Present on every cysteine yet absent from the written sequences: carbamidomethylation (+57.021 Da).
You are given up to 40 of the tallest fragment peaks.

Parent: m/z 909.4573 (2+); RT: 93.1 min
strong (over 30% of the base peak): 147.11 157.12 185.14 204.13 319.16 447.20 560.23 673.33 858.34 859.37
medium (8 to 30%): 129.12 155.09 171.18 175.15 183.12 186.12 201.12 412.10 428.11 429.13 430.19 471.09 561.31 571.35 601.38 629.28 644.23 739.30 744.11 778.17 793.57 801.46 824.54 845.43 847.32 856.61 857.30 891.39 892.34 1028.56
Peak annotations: 129.12 [y_1-H2O], 147.11 [y_1], 157.12 [a_2], 185.14 [b_2], 204.13 [y_2], 319.16 [y_3], 429.13 [y_4-H2O], 447.20 [y_4], 560.23 [y_5], 561.31 [y_5 13C], 673.33 [y_6], 801.46 [y_7], 847.32 [b_9], 858.34 [y_8], 859.37 [y_8 13C], 1028.56 [y_10]
Putative peptide: ALEGTGTCGIGQILQDGK
Certainty: high
PTMs: only the fixed ones
Elemental formula: C75H128N22O28S
Monoisotopic mass: 1816.8989 Da
Precursor mass error: +0.6 ppm
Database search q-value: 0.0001
Protein match: Signal peptide, CUB and EGF-like domain-containing protein 1 (Scube1, Q6NZL8)
Protein positions: 642-659
Species: Mus musculus
Neutral mass: 1816.900 Da
Order not shown by the fragments: A1-L2, E3-C8

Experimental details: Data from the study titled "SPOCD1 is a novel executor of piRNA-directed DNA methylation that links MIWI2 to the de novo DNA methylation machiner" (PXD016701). The sample was obtained from Mus musculus. The sample: material: foetal testis; time: embryonic day 16.5; genotype: Spocd1 HA-tagged (Spocd1HA/+); treatment: benzonase; extract: anti-HA immunoprecipitation. Proteins were cut into peptides with trypsin. Acquired on Orbitrap Fusion Lumos with HCD. The fragment scans are low resolution (about ±0.5 m/z).